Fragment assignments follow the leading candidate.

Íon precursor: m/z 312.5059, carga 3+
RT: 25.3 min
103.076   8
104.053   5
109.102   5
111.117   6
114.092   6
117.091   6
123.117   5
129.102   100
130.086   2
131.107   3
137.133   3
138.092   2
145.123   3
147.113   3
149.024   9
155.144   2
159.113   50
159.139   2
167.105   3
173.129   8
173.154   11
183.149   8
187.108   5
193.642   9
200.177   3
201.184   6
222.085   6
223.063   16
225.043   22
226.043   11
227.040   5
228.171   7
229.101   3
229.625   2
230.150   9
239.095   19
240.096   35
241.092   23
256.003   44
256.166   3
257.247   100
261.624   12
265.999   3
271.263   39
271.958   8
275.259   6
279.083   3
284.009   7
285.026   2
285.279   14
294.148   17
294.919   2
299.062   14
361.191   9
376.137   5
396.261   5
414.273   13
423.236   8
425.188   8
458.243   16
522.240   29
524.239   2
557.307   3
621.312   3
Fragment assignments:
m/z 129.102: y1-H2O
m/z 159.113: a2
m/z 522.240: y4
m/z 294.148: y2
m/z 458.243: y4-CH4SO
m/z 414.273: b4
m/z 261.624: y4++
m/z 230.150: y2-CH4SO
m/z 361.191: y3-CH4SO
m/z 425.188: y3
m/z 104.053: imm M
m/z 187.108: b2
m/z 396.261: b4-H2O
m/z 147.113: y1
m/z 256.166: b5++
m/z 621.312: y5
m/z 229.625: y4-CH4SO++
m/z 130.086: y1-NH3
Best candidate: SVKVPMM(+15.99)K (0.95)
Elemental formula: C40H74N10O11S2 | Calculated monoisotopic mass: 934.4980 Da | Precursor mass error: -2.3 ppm | Backbone bonds with an ion: 6 of 7 | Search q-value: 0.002 | Neutral mass: 934.496 Da | Residues whose order the peaks leave open: S1-V2

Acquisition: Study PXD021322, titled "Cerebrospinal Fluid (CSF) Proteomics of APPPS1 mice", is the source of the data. Organism of origin: Mus musculus. 5 µL CSF denatured in urea/thiourea, reduced with DTT, alkylated with IAA, digested with LysC and trypsin, desalted on C18 StageTips; label-free 270 min nanoLC on 50 cm PepMap C18, Q Exactive top-10 DDA, two technical replicates. Conditions of this sample: material: cerebrospinal fluid; time: adult. The proteins were cleaved with trypsin. Mass spectrometer Q Exactive, fragmentation HCD.